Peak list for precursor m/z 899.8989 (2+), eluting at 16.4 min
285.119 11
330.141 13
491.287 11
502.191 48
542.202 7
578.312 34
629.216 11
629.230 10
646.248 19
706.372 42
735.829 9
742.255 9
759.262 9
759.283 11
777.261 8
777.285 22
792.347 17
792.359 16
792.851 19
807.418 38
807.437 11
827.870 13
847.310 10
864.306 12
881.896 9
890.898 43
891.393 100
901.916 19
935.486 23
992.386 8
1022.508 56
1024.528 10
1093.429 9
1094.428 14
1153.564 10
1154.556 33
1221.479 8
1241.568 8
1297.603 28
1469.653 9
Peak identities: 491.287 -> y5; 578.312 -> y6; 706.372 -> y7; 807.418 -> y8; 935.486 -> y9; 1022.508 -> y10; 1153.564 -> y11; 1297.603 -> y13; 1469.653 -> y15; 792.347 -> y16^2; 827.870 -> y17^2; 330.141 -> b4; 502.191 -> b6; 646.248 -> b8; 777.285 -> b9; 864.306 -> b10; 992.386 -> b11; 1093.429 -> b12; 1221.479 -> b13; 629.216 -> b8-17; 759.283 -> b9-18; 890.898 -> precursor-18^2; 891.393 -> precursor-17^2; 792.851 -> y16^2+i
Ranking:
- SGANGDGSMSQTQSGSTVK | 99%
Formula: C68H115N23O32S
Monoisotopic mass: 1797.7799 Da
Precursor mass error: +1.8 ppm
Cleavages seen: 11 of 18
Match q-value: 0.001
Protein: Protease 1 (P15636)
Protein positions: 293-311
Specificity: one end was not made by the enzyme

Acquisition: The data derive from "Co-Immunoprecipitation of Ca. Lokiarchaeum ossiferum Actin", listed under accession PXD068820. Origin (species): Candidatus Lokiarchaeum ossiferum. The digesting enzyme was trypsin. MS used: timsTOF HT.